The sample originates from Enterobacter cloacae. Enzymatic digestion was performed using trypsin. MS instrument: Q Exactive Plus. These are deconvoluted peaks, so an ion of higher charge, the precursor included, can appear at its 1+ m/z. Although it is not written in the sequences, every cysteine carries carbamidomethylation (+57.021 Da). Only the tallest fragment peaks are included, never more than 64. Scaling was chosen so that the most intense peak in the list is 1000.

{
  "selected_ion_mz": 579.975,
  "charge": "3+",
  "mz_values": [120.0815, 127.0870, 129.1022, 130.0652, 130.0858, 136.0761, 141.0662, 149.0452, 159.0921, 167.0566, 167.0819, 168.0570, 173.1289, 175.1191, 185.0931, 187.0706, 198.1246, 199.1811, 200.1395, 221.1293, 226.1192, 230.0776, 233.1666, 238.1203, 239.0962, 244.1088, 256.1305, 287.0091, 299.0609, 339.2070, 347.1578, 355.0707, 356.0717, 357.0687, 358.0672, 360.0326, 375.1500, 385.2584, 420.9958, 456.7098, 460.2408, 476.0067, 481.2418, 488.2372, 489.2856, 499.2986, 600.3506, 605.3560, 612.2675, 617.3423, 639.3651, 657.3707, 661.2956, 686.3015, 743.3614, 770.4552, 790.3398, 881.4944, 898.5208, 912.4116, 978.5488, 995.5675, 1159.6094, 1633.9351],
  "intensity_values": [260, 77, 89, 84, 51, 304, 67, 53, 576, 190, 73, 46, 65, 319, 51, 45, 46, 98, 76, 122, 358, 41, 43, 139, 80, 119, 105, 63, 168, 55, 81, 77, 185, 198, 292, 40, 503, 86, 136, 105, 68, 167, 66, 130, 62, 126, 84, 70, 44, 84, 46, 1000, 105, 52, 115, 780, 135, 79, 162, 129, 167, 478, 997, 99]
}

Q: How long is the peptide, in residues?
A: Number of residues: 16.

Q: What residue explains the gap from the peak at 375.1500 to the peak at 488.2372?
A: The two peaks differ by 113.0872; this matches leucine or isoleucine (L/I), residue mass 113.0841.

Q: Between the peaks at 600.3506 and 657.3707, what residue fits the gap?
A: The gap is 57.0201, which matches glycine (G), residue mass 57.0215.

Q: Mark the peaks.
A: 175.1191 -> y(1) | 385.2584 -> y(3) | 499.2986 -> y(4) | 600.3506 -> y(5) | 657.3707 -> y(6) | 770.4552 -> y(7) | 898.5208 -> y(8) | 995.5675 -> y(9) | 375.1500 -> b(3) | 488.2372 -> b(4) | 743.3614 -> b(7) | 639.3651 -> y(6)-H2O | 881.4944 -> y(8)-NH3 | 978.5488 -> y(9)-NH3 | 489.2856 -> y(9)-H2O^2 | 617.3423 -> y(12)-NH3^2 | 347.1578 -> a(3) | 460.2408 -> a(4) | 167.0819 -> int. PS-H2O | 185.0931 -> int. PS | 198.1246 -> int. PQ-CO | 226.1192 -> int. PQ | 238.1203 -> int. PSA-H2O | 244.1088 -> int. GW | 256.1305 -> int. PSA | 339.2070 -> int. PQL | 481.2418 -> int. PSAPQ | 159.0921 -> Imm-W

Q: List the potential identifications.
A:
1. MGWLPSAPQLGTNPLR - very high, 99%

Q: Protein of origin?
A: nitrate reductase (quinone) (narG, A0A0M7FS74), residues 653 to 668; number of other genes with the same peptide: 7.

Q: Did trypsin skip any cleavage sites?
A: Zero.